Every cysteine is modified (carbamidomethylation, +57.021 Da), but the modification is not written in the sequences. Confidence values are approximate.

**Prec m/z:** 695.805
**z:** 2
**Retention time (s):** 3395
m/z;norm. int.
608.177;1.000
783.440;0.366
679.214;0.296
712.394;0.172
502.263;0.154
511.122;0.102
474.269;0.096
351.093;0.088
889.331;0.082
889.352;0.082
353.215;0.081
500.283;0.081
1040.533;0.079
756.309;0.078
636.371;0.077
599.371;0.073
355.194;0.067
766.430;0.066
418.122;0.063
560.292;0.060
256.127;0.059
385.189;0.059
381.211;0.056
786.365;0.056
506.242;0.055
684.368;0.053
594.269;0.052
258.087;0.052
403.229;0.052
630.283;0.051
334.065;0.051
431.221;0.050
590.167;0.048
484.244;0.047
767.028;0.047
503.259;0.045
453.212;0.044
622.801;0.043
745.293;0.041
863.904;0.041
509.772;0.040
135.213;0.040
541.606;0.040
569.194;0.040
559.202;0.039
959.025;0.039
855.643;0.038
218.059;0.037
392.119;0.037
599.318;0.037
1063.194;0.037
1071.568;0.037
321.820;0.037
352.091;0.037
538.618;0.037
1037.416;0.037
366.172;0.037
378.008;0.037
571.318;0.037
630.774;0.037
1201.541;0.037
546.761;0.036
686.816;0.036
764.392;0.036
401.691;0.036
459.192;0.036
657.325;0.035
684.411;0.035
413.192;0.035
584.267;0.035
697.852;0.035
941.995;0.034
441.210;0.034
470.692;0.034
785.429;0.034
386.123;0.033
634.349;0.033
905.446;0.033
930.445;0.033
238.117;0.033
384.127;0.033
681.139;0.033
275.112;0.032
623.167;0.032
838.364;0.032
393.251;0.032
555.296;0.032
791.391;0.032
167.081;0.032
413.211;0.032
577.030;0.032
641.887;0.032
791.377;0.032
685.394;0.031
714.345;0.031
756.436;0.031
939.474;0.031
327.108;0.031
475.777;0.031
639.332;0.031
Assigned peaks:
351.093,y3
511.122,y4
608.177,y5
679.214,y6
889.352,y8
256.127,b3
355.194,b4
502.263,b5
599.318,b6
712.394,b7
783.440,b8
1040.533,b10
590.167,y5-H2O
238.117,b3-H2O
484.244,b5-H2O
474.269,a5
571.318,a6
686.816,prec-H2O^2+
218.059,CG internal
258.087,PC internal
418.122,PCC internal
Leading candidate: APSVFPLAPCCGD (99%)
Elemental formula: C60H91N15O19S2
Backbone bonds with an ion: 8 of 12
Stretches of unproven order: A1-S3, C11-D13

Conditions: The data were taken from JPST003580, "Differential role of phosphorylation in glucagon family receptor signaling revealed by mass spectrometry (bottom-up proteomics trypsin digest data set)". The sample is from Homo sapiens. Protease: trypsin.